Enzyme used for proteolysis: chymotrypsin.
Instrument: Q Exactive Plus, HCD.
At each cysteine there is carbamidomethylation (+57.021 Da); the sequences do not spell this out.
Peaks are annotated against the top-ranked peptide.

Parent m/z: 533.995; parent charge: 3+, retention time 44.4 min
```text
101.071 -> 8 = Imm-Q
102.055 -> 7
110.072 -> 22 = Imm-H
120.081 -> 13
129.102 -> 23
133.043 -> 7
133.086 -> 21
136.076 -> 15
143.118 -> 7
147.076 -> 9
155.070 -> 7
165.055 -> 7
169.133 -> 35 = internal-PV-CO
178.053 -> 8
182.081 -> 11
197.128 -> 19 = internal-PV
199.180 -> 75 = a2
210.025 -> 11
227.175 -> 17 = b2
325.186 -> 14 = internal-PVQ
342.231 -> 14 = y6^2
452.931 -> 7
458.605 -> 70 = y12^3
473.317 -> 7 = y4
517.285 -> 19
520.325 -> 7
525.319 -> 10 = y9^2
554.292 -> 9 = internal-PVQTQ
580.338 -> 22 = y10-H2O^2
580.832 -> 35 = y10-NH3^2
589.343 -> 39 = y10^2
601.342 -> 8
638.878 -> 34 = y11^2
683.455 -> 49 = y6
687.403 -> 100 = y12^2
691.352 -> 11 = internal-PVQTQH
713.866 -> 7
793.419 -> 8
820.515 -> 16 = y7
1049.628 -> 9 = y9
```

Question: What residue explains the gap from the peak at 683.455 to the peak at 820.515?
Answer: The separation is 137.060, consistent with histidine (H) at residue mass 137.059.

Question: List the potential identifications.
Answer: LIPVQTQHPIRKGL
Match confidence: 99%